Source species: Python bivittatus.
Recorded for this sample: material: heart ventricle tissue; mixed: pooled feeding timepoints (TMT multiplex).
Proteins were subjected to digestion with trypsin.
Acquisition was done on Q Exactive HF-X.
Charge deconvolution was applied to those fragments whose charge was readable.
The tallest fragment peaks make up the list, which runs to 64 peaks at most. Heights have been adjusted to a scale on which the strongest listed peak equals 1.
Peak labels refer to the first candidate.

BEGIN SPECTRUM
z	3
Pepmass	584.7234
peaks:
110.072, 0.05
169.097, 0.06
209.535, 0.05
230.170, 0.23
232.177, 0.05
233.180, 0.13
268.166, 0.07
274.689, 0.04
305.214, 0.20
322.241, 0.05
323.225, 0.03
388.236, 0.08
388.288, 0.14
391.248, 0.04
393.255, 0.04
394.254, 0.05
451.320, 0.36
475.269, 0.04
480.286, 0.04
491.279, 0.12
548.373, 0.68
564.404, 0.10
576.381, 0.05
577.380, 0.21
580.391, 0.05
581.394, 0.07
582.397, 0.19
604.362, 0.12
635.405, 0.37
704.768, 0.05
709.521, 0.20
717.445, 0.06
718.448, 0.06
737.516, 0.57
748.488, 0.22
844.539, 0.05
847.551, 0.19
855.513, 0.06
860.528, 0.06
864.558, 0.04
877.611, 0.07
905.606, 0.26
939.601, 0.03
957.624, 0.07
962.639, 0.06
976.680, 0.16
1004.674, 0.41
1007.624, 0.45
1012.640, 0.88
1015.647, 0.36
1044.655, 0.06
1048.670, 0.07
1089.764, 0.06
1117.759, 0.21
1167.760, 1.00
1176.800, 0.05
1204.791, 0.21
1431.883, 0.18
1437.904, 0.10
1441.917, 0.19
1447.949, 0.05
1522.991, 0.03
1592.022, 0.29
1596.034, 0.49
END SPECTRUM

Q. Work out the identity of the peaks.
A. 451.32 -> y1, 548.37 -> y2, 274.69 -> y2^2, 635.41 -> y3, 748.49 -> y4, 847.55 -> y5, 1015.65 -> y7, 737.52 -> b1, 905.61 -> b3, 1004.67 -> b4, 1117.76 -> b5, 1204.79 -> b6, 709.52 -> a1, 877.61 -> a3, 976.68 -> a4, 1089.76 -> a5, 1176.80 -> a6, 268.17 -> internal PAV, 305.21 -> tag ion

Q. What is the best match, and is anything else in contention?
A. {"(+304.21)-K(+304.21)PAVISPK(+304.21)": "very high"}

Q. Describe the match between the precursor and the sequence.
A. Compared with the calculated m/z (584.7236), the error amounts to -0.4 ppm.

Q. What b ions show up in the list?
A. b1, b3, b4, b5 and b6.